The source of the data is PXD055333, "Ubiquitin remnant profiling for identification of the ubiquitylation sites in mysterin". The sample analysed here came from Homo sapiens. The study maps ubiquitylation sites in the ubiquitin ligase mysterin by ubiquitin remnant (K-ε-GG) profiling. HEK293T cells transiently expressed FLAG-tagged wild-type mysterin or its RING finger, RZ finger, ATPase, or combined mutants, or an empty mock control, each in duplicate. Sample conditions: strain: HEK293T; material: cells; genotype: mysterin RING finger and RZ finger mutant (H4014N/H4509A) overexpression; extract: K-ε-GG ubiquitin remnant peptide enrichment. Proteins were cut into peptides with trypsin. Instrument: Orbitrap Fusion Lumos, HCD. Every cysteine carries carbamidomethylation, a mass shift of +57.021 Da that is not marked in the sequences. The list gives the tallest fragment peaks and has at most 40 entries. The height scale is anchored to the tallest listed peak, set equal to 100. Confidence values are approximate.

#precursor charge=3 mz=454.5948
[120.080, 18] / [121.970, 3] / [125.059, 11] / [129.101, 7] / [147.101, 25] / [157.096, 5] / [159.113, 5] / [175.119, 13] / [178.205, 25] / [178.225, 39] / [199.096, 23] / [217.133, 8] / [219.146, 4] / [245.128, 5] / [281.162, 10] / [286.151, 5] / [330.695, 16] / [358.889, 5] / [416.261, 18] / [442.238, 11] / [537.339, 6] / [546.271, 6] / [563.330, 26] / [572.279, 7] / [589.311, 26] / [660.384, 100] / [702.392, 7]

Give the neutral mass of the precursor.
With 1.00728 as the proton mass, (m/z − 1.00728) × 3 = 1360.763 Da.

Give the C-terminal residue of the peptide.
It is arginine (R).

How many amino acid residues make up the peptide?
Number of residues: 10.

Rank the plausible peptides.
AK(gg)QFLPFLQR
Confidence in the match: near certain, 99%

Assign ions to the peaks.
  120.080 F immonium
  175.119 y1
  217.133 int(PF-CO)
  245.128 int(PF)
  286.151 y2-NH3
  330.695 y5++
  416.261 y3
  442.238 b3
  563.330 y4
  572.279 b4-NH3
  589.311 b4
  660.384 y5
  702.392 b5